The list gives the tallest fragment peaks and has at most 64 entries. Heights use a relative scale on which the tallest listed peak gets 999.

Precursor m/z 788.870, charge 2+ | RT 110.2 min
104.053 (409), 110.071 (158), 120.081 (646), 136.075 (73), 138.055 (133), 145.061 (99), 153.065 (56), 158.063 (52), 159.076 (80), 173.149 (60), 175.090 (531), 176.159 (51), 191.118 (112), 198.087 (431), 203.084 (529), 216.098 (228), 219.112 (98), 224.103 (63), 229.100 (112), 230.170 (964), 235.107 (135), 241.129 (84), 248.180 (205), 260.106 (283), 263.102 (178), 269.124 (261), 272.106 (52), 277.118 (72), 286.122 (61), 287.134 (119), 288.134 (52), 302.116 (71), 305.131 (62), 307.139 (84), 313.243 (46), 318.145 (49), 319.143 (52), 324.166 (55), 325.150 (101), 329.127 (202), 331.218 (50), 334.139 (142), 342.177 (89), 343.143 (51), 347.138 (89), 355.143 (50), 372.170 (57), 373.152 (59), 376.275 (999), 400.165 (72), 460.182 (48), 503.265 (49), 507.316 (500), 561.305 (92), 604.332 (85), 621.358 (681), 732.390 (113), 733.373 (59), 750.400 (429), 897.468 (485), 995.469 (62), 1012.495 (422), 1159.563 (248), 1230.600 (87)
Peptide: MAGSAFDFENMK[TMT6plex]
Posterior probability: 0.99
PTMs: a TMT 6/10/11-plex tag on K12; Calculated mass: 1575.7264 Da; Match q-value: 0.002; Source protein: Rab GDP dissociation inhibitor alpha (Gdi1, P50396); Residues: 424-435; Neutral mass: 1575.725 Da; Stretches of unproven order: M1-A2
Peak labels: 104.053 immonium M, 120.081 immonium F, 145.061 internal GS, 159.076 internal SA, 175.090 a2, 191.118 internal AF-CO, 198.087 internal AGS-H2O, 203.084 b2, 216.098 internal AGS, 219.112 internal AF, 230.170 cleaved tag, 235.107 internal FD-CO, 260.106 b3, 263.102 internal FD, 277.118 internal FE, 287.134 internal AGSA, 319.143 a4, 329.127 b4-H2O, 334.139 internal AFD, 347.138 b4, 376.275 y1, 400.165 b5-H2O, 507.316 y2, 604.332 y3-NH3, 621.358 y3, 732.390 y4-H2O, 733.373 y4-NH3, 750.400 y4, 897.468 y5, 995.469 y6-NH3, 1012.495 y6, 1159.563 y7, 1230.600 y8

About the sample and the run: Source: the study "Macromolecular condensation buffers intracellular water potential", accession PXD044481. Source species: Mus musculus. Recorded for this sample: material: primary lung fibroblasts; tmt channels: control, hypoosmotic, hyperosmotic, low temperature, high temperature (duplicates) mixed in one run. Protease for the digest: trypsin. Which instrument and fragmentation? Q Exactive and HCD.